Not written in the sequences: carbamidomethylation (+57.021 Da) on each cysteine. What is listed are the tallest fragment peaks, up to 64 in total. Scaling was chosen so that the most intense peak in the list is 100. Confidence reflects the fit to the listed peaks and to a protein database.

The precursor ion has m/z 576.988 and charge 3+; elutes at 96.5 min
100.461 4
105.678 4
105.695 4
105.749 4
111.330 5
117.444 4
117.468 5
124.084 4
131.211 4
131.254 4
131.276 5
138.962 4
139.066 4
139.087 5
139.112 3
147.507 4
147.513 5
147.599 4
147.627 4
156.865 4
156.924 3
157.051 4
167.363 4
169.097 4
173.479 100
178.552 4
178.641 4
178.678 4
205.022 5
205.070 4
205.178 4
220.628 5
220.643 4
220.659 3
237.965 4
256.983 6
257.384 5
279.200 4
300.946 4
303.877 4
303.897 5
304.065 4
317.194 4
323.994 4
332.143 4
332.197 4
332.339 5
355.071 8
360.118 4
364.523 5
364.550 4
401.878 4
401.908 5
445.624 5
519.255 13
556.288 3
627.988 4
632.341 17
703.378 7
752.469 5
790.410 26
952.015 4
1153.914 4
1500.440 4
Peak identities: {"317.19": "y3", "519.26": "y5", "632.34": "y6", "703.38": "y7", "790.41": "y8"}
Hits:
  LAQETLVAISALSDAAR (90%)
Mods: none
Calculated monoisotopic mass: 1727.9418 Da
Backbone bonds with an ion: 5 of 16
From protein: Lon protease (lon, Q72CE6)
Position in protein: 160-176
Residues the ladder does not order: L1-I9, S13-D14, A15-R17

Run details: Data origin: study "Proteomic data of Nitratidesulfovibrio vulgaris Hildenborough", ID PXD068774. organism=Nitratidesulfovibrio vulgaris str. Hildenborough. The study examines how the sulfonamide antibiotic sulfamethoxazole (SMX) affects the physiology and proteome of the sulfate-reducing bacterium Nitratidesulfovibrio vulgaris Hildenborough, which transforms SMX anaerobically. Triplicate cultures grown on hydrogen plus acetate with sulfate, with or without 100 µM SMX, and SMX cultures grown with lactate and sulfate were harvested in stationary phase for label-free shotgun proteomics. Digestion of the proteins employed trypsin. Spectra from Orbitrap Fusion, fragmentation method HCD.